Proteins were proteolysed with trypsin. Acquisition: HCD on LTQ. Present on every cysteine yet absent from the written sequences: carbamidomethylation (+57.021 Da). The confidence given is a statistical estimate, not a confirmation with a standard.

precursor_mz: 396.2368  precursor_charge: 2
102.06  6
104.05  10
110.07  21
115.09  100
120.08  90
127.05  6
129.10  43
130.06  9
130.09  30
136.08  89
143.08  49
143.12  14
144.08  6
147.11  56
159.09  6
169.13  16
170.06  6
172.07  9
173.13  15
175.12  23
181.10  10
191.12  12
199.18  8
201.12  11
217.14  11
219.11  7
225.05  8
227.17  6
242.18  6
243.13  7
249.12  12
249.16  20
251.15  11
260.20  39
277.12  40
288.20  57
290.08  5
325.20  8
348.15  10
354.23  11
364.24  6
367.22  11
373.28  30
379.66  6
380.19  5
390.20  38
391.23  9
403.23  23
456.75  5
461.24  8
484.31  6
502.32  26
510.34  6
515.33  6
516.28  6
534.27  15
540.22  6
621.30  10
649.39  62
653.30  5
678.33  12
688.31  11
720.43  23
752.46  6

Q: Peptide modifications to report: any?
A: No.

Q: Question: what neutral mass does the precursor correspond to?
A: 790.459 Da, where the mass equals 2 times (m/z − 1.00728).

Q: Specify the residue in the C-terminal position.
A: Lysine, written K.

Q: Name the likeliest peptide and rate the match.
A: AAFELLK
Probability correct: 0.99

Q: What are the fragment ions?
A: y1 at 147.11 | y2 at 260.20 | y3 at 373.28 | y4 at 502.32 | y5 at 649.39 | y5^2+ at 325.20 | y6 at 720.43 | b2 at 143.08 | y1-H2O at 129.10 | y1-NH3 at 130.09 | y2-H2O at 242.18 | y4-H2O at 484.31 | a2 at 115.09 | internal AF-CO at 191.12 | internal LL-CO at 199.18 | internal AF at 219.11 | internal LL at 227.17 | internal EL at 243.13 | internal FE-CO at 249.12 | internal FE at 277.12 | internal AFE at 348.15 | internal FEL at 390.20 | internal AFEL at 461.24 | Imm-E at 102.06 | Imm-F at 120.08

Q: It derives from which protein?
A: Proteasome activator subunit 4 (PA200, F4JC97), residues 1600 to 1606 (shared; other genes: 1).

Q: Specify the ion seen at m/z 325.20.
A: That's y5^2+ at m/z 325.20, in other words the last 5 residues (FELLK), charge 2+.